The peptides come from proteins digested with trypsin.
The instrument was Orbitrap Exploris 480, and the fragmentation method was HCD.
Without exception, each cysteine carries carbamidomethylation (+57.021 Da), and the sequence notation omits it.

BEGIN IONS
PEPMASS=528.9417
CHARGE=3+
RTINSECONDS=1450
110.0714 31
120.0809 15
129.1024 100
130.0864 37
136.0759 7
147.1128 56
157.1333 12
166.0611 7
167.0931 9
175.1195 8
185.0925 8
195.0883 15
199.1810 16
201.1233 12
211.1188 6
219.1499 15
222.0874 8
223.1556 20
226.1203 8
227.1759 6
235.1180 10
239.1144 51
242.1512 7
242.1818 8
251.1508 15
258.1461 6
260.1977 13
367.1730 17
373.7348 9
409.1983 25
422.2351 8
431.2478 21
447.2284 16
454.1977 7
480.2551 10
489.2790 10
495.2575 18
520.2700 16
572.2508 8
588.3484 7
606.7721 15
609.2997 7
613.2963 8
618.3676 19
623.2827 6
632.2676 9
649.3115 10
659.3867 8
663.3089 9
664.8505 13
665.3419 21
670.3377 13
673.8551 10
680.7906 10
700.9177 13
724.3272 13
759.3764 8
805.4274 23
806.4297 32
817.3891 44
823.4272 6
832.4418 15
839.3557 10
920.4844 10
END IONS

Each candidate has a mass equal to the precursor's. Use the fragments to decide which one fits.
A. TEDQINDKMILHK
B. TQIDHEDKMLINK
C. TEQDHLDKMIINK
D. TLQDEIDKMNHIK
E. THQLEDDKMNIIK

Choice E (THQLEDDKMNIIK). Per candidate, the matched b and y ions number 1 for A, 6 for B, 6 for C, 3 for D and 14 for E.

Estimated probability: 99%
Peak identities: 129.1024: y1-H2O, 147.1128: y1, 239.1144: b2, 130.0864: y1-NH3, 110.0714: imm. H, 665.3419: y11-NH3(2+), 431.2478: y7(2+), 618.3676: y5, 495.2575: y12(3+), 367.1730: b3, 606.7721: b10(2+), 724.3272: b6, 664.8505: y11-H2O(2+), 260.1977: y2, 839.3557: b7, 673.8551: y11(2+), 480.2551: b4, 373.7348: y6(2+), 663.3089: b11(2+), 609.2997: b5, 211.1188: a2